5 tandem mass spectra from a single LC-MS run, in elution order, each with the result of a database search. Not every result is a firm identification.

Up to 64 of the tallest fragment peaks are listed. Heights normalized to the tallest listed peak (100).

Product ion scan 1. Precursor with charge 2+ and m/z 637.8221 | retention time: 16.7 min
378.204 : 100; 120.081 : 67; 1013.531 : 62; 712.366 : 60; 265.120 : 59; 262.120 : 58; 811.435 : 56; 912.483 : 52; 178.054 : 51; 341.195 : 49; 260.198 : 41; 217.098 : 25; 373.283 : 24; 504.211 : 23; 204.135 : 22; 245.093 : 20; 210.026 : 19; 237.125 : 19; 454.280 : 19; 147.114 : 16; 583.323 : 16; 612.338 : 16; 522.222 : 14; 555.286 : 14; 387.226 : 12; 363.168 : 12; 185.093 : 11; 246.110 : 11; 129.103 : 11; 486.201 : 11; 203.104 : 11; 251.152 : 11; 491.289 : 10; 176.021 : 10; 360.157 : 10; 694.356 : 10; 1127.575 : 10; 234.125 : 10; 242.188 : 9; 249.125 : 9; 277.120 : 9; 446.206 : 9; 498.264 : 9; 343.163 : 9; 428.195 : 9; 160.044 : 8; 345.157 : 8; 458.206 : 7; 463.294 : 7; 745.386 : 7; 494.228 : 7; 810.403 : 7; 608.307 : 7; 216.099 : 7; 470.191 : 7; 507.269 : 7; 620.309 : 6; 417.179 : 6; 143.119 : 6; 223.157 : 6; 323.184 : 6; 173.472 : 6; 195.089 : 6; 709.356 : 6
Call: FNTTVEEIHGK, 99%
Peak identities:
- 120.08: imm. F
- 129.10: y1-H2O
- 147.11: y1
- 185.09: internal TT-H2O
- 195.09: internal HG
- 203.10: internal TT
- 204.14: y2
- 216.10: internal NT
- 223.16: internal IH-CO
- 234.13: a2
- 245.09: b2-NH3
- 251.15: internal IH
- 262.12: b2
- 323.18: y3-H2O
- 341.20: y3
- 345.16: b3-H2O
- 363.17: b3
- 446.21: b4-H2O
- 454.28: y4
- 498.26: y9-H2O++
- 507.27: y9++
- 555.29: y10-H2O++
- 583.32: y5
- 694.36: y6-H2O
- 712.37: y6
- 811.44: y7
- 912.48: y8
- 1013.53: y9
- 1127.58: y10

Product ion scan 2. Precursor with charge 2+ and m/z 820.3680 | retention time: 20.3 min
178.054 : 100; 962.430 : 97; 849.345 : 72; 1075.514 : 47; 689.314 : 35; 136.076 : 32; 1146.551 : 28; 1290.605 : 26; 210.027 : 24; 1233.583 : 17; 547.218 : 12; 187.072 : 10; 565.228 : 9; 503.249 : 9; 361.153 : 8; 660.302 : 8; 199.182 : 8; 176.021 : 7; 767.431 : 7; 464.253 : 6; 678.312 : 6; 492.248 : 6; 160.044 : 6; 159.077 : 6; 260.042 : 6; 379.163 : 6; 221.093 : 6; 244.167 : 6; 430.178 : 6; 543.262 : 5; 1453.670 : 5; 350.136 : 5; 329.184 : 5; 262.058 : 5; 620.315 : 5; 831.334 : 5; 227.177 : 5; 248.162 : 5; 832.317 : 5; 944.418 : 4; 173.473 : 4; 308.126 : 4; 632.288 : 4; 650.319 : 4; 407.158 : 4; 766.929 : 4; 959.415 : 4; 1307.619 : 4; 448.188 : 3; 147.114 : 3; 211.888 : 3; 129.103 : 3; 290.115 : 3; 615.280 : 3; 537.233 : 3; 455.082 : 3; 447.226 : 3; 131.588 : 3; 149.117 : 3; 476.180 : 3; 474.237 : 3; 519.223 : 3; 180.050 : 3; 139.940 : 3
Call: GEYGSAIIC(cam)GEN(-nh3)GTTK, 70%
Peak identities:
- 129.10: y1-H2O
- 136.08: imm. Y
- 147.11: y1
- 159.08: a2
- 187.07: b2
- 199.18: internal II-CO
- 221.09: internal YG
- 227.18: internal II
- 248.16: y2
- 290.12: internal YGS-H2O
- 308.13: internal YGS
- 329.18: internal GSAI
- 350.14: b3
- 379.16: a4
- 407.16: b4
- 476.18: b5-H2O
- 503.25: y5
- 537.23: a6
- 547.22: b6-H2O
- 565.23: b6
- 632.29: y6
- 650.32: a7
- 660.30: b7-H2O
- 678.31: b7
- 689.31: y7
- 831.33: y8-H2O
- 832.32: y8-NH3
- 849.35: y8
- 944.42: y9-H2O
- 962.43: y9
- 1075.51: y10
- 1146.55: y11
- 1233.58: y12
- 1290.61: y13
- 1453.67: y14

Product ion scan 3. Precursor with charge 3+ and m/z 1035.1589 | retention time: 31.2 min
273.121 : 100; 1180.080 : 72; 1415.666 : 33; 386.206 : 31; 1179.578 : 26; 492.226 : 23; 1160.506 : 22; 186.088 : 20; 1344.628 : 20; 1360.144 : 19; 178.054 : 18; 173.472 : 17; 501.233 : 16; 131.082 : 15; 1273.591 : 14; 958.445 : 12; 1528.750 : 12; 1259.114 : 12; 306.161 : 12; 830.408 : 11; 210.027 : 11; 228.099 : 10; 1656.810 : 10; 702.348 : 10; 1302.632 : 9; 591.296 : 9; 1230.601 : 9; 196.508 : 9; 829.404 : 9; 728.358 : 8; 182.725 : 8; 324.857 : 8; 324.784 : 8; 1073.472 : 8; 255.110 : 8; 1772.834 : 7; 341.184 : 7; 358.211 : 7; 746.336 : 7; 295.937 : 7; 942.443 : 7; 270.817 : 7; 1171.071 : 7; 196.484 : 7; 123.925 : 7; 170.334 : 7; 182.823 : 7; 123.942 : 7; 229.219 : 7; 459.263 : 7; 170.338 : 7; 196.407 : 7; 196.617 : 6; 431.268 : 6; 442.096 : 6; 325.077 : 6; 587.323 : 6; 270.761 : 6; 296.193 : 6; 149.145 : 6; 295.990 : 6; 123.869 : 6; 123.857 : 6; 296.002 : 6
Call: (cam)-TNIDSGTPTFIQDGAIAALSDETHVGEMR, 75%
Peak identities:
- 131.08: a1
- 255.11: b2-H2O
- 273.12: b2
- 306.16: y2
- 358.21: a3
- 386.21: b3
- 459.26: internal PTFI
- 492.23: y4
- 501.23: b4
- 587.32: internal PTFIQ
- 591.30: y5
- 702.35: internal PTFIQD
- 728.36: y6
- 746.34: b7
- 829.40: y7
- 958.45: y8
- 1073.47: y9
- 1160.51: y10
- 1171.07: y22-NH3++
- 1179.58: y22++
- 1180.08: y22++ M+1
- 1273.59: y11
- 1344.63: y12
- 1415.67: y13
- 1528.75: y14
- 1656.81: y16

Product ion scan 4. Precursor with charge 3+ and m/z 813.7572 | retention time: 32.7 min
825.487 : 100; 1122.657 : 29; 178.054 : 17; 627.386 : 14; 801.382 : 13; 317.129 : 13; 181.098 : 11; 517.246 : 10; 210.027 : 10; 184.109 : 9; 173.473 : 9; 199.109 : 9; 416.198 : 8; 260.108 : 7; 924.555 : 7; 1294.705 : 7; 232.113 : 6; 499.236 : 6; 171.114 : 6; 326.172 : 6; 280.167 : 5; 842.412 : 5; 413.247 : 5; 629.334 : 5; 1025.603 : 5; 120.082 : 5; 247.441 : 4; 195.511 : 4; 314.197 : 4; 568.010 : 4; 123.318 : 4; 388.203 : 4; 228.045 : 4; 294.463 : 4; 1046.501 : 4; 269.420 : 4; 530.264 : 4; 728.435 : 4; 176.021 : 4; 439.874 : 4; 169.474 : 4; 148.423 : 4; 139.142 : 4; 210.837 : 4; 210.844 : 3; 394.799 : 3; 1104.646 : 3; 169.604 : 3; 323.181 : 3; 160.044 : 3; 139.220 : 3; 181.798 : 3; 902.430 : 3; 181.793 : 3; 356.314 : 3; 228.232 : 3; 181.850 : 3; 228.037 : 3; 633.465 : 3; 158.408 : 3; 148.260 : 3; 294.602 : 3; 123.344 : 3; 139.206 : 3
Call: (cam)-AMGVTPIDFGVGDPTVPTPEIIR, 75%
Peak identities:
- 120.08: imm. F
- 171.11: internal TP-CO
- 181.10: internal TP-H2O
- 199.11: internal TP
- 232.11: a2
- 260.11: b2
- 314.20: y5++
- 317.13: b3
- 326.17: internal PID
- 388.20: a4
- 413.25: y7++
- 416.20: b4
- 499.24: b5-H2O
- 517.25: b5
- 530.26: internal PIDFG
- 627.39: y5
- 629.33: internal PIDFGV
- 728.44: y6
- 825.49: y7
- 842.41: b8
- 924.56: y8
- 1025.60: y9
- 1046.50: b10
- 1104.65: y10-H2O
- 1122.66: y10
- 1294.71: y12

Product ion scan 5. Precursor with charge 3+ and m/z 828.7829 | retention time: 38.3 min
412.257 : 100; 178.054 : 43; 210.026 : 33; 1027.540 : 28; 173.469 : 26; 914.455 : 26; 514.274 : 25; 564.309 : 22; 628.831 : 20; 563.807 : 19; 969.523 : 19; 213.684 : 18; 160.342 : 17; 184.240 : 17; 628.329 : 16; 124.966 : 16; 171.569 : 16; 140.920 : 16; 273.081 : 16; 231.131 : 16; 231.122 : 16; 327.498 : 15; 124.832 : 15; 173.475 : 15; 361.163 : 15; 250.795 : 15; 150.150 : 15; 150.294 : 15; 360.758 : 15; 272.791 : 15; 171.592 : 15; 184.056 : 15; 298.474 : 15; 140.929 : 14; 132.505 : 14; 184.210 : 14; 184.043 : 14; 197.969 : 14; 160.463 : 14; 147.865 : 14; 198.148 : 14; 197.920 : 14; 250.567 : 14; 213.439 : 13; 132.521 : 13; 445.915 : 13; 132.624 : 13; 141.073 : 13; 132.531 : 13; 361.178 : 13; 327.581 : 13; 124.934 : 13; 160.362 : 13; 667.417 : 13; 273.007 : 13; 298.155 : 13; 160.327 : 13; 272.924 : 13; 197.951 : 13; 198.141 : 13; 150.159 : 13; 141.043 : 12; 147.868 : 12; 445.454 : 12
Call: RGNEIAC(cam)IIVEAVAGNM(ox)GVVPPAK picked at isotope +3, 40%
Peak identities:
- 412.26: y4
- 514.27: b9++
- 563.81: b10++
- 564.31: b10++ M+1
- 628.33: b11++
- 628.83: b11++ M+1
- 667.42: y7
- 914.46: b8
- 1027.54: b9

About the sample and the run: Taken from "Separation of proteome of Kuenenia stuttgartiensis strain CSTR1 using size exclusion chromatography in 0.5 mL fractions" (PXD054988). Sample organism: Candidatus Kuenenia stuttgartensis. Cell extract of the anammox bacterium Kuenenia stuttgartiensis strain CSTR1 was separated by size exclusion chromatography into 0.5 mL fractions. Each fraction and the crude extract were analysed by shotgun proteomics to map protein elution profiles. Digestion protease: trypsin. The mass spectrometer used was Orbitrap Fusion, with HCD as the fragmentation method.